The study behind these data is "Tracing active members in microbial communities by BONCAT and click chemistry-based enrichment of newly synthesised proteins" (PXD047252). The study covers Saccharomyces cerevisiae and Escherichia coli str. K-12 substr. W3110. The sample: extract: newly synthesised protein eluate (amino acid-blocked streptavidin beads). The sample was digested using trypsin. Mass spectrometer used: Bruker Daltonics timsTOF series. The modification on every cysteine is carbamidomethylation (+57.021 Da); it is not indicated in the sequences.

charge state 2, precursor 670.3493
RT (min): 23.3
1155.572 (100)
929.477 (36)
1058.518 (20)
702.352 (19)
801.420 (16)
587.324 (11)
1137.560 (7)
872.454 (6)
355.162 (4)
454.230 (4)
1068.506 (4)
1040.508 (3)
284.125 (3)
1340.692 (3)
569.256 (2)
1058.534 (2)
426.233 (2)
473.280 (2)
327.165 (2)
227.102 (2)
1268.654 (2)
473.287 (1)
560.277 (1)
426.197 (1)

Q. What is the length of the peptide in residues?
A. Its length is 13 residues.

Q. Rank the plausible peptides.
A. AIPEGAVDNGQLR - 99%

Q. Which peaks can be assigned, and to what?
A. int(PE) = 227.102 | int(PEG) = 284.125 | int(PEGA) = 355.162 | int(PEGAV) = 454.230 | y4 = 473.280 | int(PEGAVD) = 569.256 | y5 = 587.324 | y6 = 702.352 | y7 = 801.420 | y8 = 872.454 | y9 = 929.477 | y10-H2O = 1040.508 | y10 = 1058.518 | y11-H2O = 1137.560 | y11 = 1155.572 | y12 = 1268.654

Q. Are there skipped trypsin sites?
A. No missed sites.